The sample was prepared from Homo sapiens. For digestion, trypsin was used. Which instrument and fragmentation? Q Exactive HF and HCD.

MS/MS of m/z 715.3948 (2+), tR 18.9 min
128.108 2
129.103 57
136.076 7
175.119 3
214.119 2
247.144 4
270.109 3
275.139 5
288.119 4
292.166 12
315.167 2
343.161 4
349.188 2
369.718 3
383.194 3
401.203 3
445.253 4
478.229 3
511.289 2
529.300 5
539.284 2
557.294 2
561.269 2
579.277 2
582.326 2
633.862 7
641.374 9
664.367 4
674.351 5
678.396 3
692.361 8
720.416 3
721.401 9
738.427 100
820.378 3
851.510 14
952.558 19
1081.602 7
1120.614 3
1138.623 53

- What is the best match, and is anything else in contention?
  YKGETLPPVGVNR
ID confidence: 0.99

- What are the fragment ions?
  136.08 [imm. Y] | 175.12 [y1] | 214.12 [int. VN] | 270.11 [int. GET-H2O] | 275.14 [b2-NH3] | 288.12 [int. GET] | 292.17 [b2] | 315.17 [int. KGE] | 349.19 [b3] | 369.72 [y7++] | 401.20 [int. GETL] | 445.25 [y4] | 478.23 [b4] | 561.27 [b5-H2O] | 579.28 [b5] | 633.86 [y12++] | 641.37 [y6] | 664.37 [a6] | 674.35 [b6-H2O] | 692.36 [b6] | 721.40 [y7-NH3] | 738.43 [y7] | 851.51 [y8] | 952.56 [y9] | 1081.60 [y10] | 1120.61 [y11-H2O] | 1138.62 [y11]

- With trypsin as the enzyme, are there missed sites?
  The enzyme failed to cut after K2, giving a count of 1.

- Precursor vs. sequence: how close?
  The computed m/z is 715.3935; the error is therefore +1.8 ppm.

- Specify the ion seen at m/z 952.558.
  The identity of the m/z 952.558 peak is y9: the last 9 residues (TLPPVGVNR), charge 1+.

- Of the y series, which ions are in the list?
  y1, y4, y6, y7, y8, y9, y10, y11 and y12.